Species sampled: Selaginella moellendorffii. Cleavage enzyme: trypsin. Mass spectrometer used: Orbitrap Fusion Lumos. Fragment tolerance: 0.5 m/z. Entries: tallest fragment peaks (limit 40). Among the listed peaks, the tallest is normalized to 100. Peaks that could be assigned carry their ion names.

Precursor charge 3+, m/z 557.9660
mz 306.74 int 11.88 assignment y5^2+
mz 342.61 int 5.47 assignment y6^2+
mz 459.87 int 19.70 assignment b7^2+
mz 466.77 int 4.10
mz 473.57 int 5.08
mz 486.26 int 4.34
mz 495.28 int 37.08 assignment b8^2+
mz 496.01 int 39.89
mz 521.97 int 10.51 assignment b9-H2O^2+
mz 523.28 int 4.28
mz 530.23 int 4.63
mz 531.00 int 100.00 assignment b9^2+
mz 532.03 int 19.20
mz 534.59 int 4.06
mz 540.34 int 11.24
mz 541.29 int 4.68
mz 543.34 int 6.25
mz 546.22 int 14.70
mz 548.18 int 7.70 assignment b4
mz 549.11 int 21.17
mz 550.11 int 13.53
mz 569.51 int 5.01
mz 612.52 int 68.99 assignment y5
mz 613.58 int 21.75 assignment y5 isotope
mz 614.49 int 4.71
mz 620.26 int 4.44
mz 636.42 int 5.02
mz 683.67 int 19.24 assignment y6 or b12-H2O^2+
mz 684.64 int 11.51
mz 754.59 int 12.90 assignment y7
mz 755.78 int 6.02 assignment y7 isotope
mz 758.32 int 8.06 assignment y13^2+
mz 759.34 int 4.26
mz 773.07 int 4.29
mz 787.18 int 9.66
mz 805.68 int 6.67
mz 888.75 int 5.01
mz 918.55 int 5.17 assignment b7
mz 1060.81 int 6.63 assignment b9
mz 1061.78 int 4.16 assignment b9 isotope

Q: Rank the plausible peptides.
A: REDFEQLAAPLLNR (prob. 99%)

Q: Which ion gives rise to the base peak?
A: The identity of the m/z 531.00 peak is b9^2+: the first 9 residues (REDFEQLAA), charge 2+.

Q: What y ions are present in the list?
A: y5, y6, y7 and y13.

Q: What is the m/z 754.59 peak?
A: Ion: y7. m/z: 754.59. Corresponds to the last 7 residues (AAPLLNR), charge 1+.

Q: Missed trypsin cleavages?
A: Missed sites: 1, after R1.